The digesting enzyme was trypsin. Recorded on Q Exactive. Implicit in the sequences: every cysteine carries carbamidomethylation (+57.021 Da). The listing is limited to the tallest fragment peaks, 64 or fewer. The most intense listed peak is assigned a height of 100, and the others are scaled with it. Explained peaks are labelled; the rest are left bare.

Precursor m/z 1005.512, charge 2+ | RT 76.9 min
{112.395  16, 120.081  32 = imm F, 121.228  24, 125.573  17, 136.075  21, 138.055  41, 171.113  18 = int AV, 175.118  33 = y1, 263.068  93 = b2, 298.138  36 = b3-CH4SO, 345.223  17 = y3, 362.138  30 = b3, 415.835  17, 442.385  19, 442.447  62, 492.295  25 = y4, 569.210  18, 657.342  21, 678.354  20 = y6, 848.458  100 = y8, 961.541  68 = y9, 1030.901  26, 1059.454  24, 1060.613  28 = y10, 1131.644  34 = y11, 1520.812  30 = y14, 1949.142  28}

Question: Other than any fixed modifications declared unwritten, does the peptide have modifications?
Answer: Yes, the peptide has oxidation on M1.

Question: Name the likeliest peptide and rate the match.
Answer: M[Oxidation]DVQQNFAVIGLGEFGIR [99%]

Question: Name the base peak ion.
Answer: m/z 848.458 = y8; the last 8 residues (GLGEFGIR), charge 1+.